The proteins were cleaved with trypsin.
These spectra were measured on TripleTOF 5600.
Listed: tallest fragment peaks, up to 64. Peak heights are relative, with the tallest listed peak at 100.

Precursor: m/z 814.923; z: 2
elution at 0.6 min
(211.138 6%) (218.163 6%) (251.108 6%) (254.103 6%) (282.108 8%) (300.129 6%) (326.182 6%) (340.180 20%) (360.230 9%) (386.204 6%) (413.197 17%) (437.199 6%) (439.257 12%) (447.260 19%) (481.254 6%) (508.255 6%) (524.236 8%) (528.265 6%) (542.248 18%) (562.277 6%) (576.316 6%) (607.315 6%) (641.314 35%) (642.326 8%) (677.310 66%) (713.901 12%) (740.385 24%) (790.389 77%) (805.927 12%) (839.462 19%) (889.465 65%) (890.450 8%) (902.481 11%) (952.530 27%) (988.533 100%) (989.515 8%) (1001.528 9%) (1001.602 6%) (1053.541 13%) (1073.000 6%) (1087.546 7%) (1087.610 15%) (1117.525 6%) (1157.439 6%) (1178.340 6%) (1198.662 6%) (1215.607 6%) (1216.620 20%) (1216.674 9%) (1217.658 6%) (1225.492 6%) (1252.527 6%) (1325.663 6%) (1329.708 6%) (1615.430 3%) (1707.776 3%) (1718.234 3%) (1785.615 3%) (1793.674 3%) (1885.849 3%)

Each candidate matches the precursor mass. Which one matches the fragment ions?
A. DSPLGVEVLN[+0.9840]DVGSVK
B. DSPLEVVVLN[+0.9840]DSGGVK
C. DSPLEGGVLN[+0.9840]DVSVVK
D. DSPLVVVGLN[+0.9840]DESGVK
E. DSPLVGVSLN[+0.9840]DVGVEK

B
Matching the b and y ions to the spectrum gives 4 for A, 17 for B, 6 for C, 4 for D and 5 for E.

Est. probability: 0.99
Marked peaks: 282.108 is b3-H2O; 360.230 is y4; 413.197 is b4; 439.257 is internal PLEV; 447.260 is y5; 524.236 is b5-H2O; 542.248 is b5; 562.277 is y6; 641.314 is b6; 677.310 is y7; 713.901 is y14²⁺; 740.385 is b7; 790.389 is y8; 805.927 is precursor-H2O²⁺; 839.462 is b8; 889.465 is y9; 952.530 is b9; 988.533 is y10; 1087.610 is y11; 1216.620 is y12; 1329.708 is y13